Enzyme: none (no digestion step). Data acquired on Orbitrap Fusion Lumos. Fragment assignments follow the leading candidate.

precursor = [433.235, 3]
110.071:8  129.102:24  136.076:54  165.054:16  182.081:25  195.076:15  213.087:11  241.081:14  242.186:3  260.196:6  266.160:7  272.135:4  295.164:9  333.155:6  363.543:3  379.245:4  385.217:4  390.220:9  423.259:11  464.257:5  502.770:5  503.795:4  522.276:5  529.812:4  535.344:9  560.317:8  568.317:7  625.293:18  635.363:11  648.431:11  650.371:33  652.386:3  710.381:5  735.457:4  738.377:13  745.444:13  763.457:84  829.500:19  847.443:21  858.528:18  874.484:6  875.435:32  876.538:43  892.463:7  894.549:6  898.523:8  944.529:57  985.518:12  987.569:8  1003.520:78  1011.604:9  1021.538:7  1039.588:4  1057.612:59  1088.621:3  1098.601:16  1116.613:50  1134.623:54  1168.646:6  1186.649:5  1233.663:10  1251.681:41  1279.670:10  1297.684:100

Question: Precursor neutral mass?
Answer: A neutral mass of 1296.683 Da follows from (m/z − 1.00728) × 3.

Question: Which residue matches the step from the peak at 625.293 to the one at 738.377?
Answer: The gap is 113.084, which matches leucine or isoleucine (L/I), residue mass 113.084.

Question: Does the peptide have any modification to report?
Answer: Yes, specifically cyclisation to pyroglutamate on the N-terminus.

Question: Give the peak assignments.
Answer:
182.081: y1 +Y
295.164: y2 +L
423.259: y3 +K
560.317: y4 +H
829.500: y6 +RL
944.529: y7 +D
1057.612: y8 +L
1186.649: y9 +E
241.081: b2 +(pyro)-QE
625.293: b5 +LDR
738.377: b6 +L
875.435: b7 +H
1003.520: b8 +K
1116.613: b9 +L
464.257: y7-NH3^2
1168.646: y9-H2O
985.518: b8-H2O
1098.601: b9-H2O
213.087: a2
710.381: a6
847.443: a7
1088.621: a9
1297.684: precursor
242.186: int KL
266.160: int HK
272.135: int DR
379.245: int LHK
385.217: int LDR
522.276: int DRLH
535.344: int RLHK
110.071: imm H
136.076: imm Y

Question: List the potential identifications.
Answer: (pyro)-QELDRLHKLY, probability 99%

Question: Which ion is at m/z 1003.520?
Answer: The peak at m/z 1003.520 belongs to b8, i.e. the first 8 residues (QELDRLHK), charge 1+.

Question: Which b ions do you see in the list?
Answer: b2, b5, b6, b7, b8 and b9.

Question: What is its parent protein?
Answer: Sodium channel and clathrin linker 1 (SCLT1, Q96NL6), residues 156 to 165.

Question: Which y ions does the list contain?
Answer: y1, y2, y3, y4, y6, y7, y8 and y9.